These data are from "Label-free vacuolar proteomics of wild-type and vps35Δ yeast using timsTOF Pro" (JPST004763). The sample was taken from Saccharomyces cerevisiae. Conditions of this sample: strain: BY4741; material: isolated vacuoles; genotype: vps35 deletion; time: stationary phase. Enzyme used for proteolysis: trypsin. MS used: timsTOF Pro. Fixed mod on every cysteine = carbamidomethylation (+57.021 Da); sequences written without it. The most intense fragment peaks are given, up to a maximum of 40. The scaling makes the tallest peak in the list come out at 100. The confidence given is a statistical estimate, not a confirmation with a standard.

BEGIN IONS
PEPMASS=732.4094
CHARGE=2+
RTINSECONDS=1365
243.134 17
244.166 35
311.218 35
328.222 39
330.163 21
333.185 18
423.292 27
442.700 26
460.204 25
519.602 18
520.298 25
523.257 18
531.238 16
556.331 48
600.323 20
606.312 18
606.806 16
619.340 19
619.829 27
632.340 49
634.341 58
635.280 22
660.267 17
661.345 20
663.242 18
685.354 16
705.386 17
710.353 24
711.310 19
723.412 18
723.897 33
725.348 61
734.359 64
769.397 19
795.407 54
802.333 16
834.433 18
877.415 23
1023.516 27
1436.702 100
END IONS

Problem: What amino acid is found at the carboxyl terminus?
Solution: Lysine, written K.

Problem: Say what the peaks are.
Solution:
244.166 → y2
328.222 → b3
330.163 → int. TID
423.292 → b4-H2O
556.331 → b5
632.340 → y6
723.412 → precursor-H2O^2
723.897 → precursor-NH3^2
795.407 → y7
1023.516 → y9

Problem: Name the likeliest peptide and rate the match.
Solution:
* LITIDLYGTMVPK (confidence 0.99)